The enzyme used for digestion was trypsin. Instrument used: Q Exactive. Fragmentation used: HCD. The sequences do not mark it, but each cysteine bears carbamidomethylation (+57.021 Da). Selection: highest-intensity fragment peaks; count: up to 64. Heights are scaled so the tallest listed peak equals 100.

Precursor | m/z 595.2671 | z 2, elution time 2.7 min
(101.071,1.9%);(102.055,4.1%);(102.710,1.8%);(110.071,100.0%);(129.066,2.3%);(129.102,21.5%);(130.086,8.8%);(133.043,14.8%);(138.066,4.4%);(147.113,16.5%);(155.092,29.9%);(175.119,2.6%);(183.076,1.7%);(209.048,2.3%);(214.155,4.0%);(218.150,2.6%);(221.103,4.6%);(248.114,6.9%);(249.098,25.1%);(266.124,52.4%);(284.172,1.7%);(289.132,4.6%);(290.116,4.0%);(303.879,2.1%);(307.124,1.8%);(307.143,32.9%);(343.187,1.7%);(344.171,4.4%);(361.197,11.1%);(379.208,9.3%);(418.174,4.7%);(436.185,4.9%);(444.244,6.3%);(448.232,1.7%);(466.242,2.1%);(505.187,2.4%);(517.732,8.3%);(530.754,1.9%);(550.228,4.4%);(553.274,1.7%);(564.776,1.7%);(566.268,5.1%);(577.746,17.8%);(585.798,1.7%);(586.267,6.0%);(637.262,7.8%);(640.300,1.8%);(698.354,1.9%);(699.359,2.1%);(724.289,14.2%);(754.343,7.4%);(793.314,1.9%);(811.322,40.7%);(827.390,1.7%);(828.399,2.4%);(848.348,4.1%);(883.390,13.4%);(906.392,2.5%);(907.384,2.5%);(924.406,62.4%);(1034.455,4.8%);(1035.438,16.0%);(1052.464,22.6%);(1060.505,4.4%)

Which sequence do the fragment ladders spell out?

Converting the precursor at m/z 595.2671 (2+) to neutral mass gives 1188.520 Da.

Starting from water plus a proton (19.018), the y series reads from the C-terminus:
y1 147.113: +128.095 = K
y2 307.143: +160.030 = C(+57.02)
y3 436.185: +129.042 = E
y4 550.228: +114.043 = N
y5 637.262: +87.034 = S
y6 724.289: +87.027 = S
y7 811.322: +87.033 = S
y8 924.406: +113.084 = L/I
y9 1052.464: +128.058 = Q
What remains between the final y ion and the whole peptide (MH+)? 137.06 = H

b ladder (N-terminus first), start = proton (1.007):
b2 266.124: +265.117 = a gap (could be H + Q, in either order)
b3 379.208: +113.084 = L/I
b4 466.242: +87.034 = S
b5 553.274: +87.032 = S
b6 640.300: +87.026 = S
b7 754.343: +114.043 = N
b8 883.390: +129.047 = E
The whole peptide (MH+ - H2O) lies 288.13 above the last b ion, matching a gap (could be C(+57.02) + K, in either order)

The assignment is HQISSSNECK, and calculation gives its mass as 1188.519 Da. The masses do not tell L from I, so that choice is not read from the ladders.

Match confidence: 99%
Identified fragments: 101.07 imm. Q | 102.06 imm. E | 110.07 imm. H | 129.10 y1-H2O | 130.09 y1-NH3 | 133.04 imm. C(cam) | 147.11 y1 | 248.11 b2-H2O | 249.10 b2-NH3 | 266.12 b2 | 289.13 y2-H2O | 290.12 y2-NH3 | 307.14 y2 | 361.20 b3-H2O | 379.21 b3 | 418.17 y3-H2O | 436.19 y3 | 448.23 b4-H2O | 466.24 b4 | 517.73 y9-H2O^2+ | 550.23 y4 | 553.27 b5 | 637.26 y5 | 640.30 b6 | 724.29 y6 | 754.34 b7 | 793.31 y7-H2O | 811.32 y7 | 883.39 b8 | 906.39 y8-H2O | 907.38 y8-NH3 | 924.41 y8 | 1034.46 y9-H2O | 1035.44 y9-NH3 | 1052.46 y9